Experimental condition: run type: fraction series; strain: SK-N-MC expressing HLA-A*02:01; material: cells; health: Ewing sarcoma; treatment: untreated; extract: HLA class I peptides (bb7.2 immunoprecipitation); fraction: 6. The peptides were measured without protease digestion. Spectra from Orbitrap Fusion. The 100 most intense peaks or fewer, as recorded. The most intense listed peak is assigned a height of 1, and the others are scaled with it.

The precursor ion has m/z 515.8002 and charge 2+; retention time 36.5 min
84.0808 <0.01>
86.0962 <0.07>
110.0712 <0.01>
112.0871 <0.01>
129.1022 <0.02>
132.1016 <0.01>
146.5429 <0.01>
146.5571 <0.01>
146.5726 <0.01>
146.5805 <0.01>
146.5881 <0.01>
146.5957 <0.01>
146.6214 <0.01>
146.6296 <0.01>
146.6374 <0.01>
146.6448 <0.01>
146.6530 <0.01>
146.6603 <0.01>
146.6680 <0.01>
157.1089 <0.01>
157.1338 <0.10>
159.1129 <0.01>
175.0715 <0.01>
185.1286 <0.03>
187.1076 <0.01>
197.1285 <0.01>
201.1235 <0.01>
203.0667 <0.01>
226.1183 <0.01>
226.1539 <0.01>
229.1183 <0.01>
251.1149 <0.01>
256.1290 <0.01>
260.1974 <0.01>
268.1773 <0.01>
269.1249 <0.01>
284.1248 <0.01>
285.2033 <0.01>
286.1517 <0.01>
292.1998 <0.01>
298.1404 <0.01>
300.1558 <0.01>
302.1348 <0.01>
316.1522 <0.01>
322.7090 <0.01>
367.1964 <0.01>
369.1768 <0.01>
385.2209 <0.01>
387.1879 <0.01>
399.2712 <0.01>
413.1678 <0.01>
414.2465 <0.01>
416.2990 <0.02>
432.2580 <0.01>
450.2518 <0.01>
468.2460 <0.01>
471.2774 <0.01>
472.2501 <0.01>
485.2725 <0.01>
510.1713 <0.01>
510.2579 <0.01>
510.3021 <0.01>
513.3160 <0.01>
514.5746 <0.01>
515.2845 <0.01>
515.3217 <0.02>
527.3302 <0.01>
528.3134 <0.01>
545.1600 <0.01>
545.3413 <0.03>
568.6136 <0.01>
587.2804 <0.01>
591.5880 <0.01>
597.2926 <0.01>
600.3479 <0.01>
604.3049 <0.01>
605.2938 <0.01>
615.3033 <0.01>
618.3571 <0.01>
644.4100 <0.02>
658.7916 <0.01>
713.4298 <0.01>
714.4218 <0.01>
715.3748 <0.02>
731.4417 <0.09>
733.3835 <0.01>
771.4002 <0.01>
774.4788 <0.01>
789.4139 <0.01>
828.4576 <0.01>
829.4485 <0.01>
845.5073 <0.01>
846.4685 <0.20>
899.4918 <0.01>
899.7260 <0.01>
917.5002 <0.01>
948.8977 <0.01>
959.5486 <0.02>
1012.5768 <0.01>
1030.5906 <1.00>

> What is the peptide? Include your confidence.
- ALDSVERKL, 0.99

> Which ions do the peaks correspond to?
* 84.0808 = imm(K-NH3)
* 86.0962 = imm(L/I)
* 112.0871 = imm(R-NH3)
* 132.1016 = y1
* 157.1338 = a2
* 185.1286 = b2
* 260.1974 = y2
* 284.1248 = DSV-H2O internal
* 298.1404 = LDS-H2O internal
* 300.1558 = b3
* 302.1348 = DSV internal
* 316.1522 = LDS internal
* 322.7090 = y5^2
* 369.1768 = b4-H2O
* 385.2209 = VER internal
* 387.1879 = b4
* 399.2712 = y3-NH3
* 414.2465 = ERK internal
* 416.2990 = y3
* 450.2518 = b8^2
* 468.2460 = b5-H2O
* 471.2774 = y8-H2O^2
* 472.2501 = SVER internal
* 513.3160 = VERK internal
* 527.3302 = y4-H2O
* 528.3134 = y4-NH3
* 545.3413 = y4
* 597.2926 = b6-H2O
* 615.3033 = b6
* 644.4100 = y5
* 713.4298 = y6-H2O
* 714.4218 = y6-NH3
* 731.4417 = y6
* 771.4002 = b7
* 828.4576 = y7-H2O
* 829.4485 = y7-NH3
* 846.4685 = y7
* 899.4918 = b8
* 959.5486 = y8
* 1030.5906 = p

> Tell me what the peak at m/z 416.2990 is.
That peak, m/z 416.2990, is y3: the last 3 residues (RKL), charge 1+.

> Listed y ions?
y1, y2, y3, y4, y5, y6, y7 and y8.